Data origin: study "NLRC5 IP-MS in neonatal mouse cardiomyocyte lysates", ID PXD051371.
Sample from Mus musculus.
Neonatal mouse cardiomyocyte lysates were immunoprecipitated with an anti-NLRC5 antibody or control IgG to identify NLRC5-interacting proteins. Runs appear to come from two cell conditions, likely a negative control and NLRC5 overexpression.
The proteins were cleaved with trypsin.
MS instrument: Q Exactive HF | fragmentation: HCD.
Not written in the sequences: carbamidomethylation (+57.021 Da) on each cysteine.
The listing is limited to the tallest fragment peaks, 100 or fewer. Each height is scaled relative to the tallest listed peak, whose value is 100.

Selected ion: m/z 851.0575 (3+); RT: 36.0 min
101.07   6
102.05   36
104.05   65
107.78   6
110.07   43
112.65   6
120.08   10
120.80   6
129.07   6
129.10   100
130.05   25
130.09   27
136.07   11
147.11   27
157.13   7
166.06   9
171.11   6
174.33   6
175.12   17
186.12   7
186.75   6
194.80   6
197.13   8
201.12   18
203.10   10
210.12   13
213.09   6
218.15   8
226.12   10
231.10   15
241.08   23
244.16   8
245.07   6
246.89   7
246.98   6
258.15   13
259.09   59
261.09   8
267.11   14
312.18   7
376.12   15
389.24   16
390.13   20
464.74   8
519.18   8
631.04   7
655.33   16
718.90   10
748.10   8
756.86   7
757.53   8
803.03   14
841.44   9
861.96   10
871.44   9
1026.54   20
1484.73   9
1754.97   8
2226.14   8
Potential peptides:
1. [+27.9949]-TEMEDLM[+15.9949]SSKDDVGKSVHELEK 35%
2. something else 65%
Precursor neutral mass: 2550.151 Da
Annotated peaks: y1 (147.11), y3 (389.24), y5 (655.33), y7 (841.44), y9 (1026.54), b1 (130.05), b2 (259.09), b3 (390.13), b4 (519.18), y1-18 (129.10), y1-17 (130.09), y2-18 (258.15), b2-18 (241.08), a1 (102.05), a2 (231.10), internal GK (186.12), internal ED (245.07), internal EM (261.09), internal HE (267.11), internal MED (376.12), Imm-M (104.05), Imm-H (110.07)